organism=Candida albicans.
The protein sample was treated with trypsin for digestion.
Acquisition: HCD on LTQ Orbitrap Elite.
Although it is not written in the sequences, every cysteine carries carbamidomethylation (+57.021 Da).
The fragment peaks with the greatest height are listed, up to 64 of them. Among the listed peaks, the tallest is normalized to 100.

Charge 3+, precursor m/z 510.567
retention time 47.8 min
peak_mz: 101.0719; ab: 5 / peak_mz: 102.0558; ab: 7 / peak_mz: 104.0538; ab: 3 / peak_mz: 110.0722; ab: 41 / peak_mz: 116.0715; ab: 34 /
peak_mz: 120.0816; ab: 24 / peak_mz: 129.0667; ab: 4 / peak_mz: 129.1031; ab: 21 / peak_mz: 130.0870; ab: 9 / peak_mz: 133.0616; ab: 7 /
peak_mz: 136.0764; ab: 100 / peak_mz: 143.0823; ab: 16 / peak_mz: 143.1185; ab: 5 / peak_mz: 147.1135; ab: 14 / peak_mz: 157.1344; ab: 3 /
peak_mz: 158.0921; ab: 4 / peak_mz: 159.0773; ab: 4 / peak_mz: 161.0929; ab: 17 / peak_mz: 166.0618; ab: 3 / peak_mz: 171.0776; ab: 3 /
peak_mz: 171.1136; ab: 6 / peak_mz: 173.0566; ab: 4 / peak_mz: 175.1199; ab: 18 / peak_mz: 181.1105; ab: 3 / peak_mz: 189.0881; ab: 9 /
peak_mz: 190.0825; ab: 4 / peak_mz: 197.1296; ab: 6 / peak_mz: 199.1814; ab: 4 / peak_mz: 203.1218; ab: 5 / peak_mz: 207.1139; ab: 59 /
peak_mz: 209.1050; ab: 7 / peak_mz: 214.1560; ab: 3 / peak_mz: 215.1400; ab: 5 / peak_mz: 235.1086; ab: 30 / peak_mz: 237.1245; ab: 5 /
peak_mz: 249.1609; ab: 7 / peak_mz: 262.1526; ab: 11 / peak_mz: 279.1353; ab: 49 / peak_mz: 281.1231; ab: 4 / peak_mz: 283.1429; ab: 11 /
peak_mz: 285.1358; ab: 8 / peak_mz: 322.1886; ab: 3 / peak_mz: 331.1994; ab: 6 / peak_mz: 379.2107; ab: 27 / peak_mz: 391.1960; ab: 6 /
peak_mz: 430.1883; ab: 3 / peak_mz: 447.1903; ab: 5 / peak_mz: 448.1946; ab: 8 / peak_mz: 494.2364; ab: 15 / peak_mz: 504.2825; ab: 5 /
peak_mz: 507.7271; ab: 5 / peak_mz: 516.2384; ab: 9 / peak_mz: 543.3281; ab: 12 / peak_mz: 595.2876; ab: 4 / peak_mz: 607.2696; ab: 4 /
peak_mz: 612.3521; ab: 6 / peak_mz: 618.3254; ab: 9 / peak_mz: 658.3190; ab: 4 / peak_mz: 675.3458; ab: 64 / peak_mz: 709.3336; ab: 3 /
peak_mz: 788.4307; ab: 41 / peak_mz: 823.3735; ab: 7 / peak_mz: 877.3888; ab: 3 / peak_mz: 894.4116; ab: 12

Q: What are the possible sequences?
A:
1. STYFHANNTN[+0.9840]GFR, near certain, 99%

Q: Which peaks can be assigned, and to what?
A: imm H (110.0722), imm F (120.0816), imm Y (136.0764), y_1-NH3 (158.0921), a_2 (161.0929), b_2-H2O (171.0776), y_1 (175.1199), b_2 (189.0881), y_2 (322.1886), y_3 (379.2107), y_4 (494.2364), y_9-NH3(2+) (507.7271), y_9(2+) (516.2384), y_5 (595.2876), y_6 (709.3336), y_7 (823.3735), y_8-NH3 (877.3888), y_8 (894.4116)

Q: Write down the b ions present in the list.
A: b2.